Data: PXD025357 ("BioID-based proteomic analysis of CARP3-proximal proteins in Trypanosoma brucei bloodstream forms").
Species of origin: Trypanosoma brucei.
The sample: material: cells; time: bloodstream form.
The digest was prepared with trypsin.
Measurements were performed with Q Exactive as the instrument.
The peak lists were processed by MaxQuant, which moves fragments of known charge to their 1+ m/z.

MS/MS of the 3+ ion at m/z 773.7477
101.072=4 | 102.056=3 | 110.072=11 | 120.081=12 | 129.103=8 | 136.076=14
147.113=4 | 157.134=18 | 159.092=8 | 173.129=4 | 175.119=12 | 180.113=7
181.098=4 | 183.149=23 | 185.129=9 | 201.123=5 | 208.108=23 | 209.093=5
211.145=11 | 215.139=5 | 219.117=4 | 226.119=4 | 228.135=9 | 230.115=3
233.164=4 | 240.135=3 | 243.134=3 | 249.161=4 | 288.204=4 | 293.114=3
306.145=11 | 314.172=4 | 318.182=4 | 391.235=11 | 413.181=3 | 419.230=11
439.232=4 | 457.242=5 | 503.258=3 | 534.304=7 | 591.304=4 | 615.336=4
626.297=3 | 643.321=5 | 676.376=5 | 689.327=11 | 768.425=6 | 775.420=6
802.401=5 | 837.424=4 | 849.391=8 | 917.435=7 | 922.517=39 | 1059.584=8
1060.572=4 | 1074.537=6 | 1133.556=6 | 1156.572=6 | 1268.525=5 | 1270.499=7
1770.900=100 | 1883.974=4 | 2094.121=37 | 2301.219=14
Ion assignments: y1 (175.119) | y4 (534.304) | y7 (922.517) | y8 (1059.584) | y13^2+ (837.424) | y14 (1770.900) | y15 (1883.974) | y17 (2094.121) | b2 (226.119) | b2-H2O (208.108) | b2-NH3 (209.093) | b3-NH3 (306.145) | b4-NH3 (419.230) | a1 (101.072) | int(PL-CO) (183.149) | int(PL) (211.145) | int(PWE) (413.181) | imm(E) (102.056) | imm(H) (110.072) | imm(Y) (136.076) | imm(W) (159.092)
Likeliest peptide: QPPLLPWEEGLHPYKPVYR, probability 99%
Molecular formula: C112H163N27O27 | Explained intensity: 57% | From protein: Peptidase M20/M25/M40, putative (Tb06.28F21.350, Q581E8) | Species: Trypanosoma brucei | Precursor neutral mass: 2318.221 Da | Order not fixed by the main ion series: Q1-P2, P3-L4, W7-L11, P13-K15, P16-Y18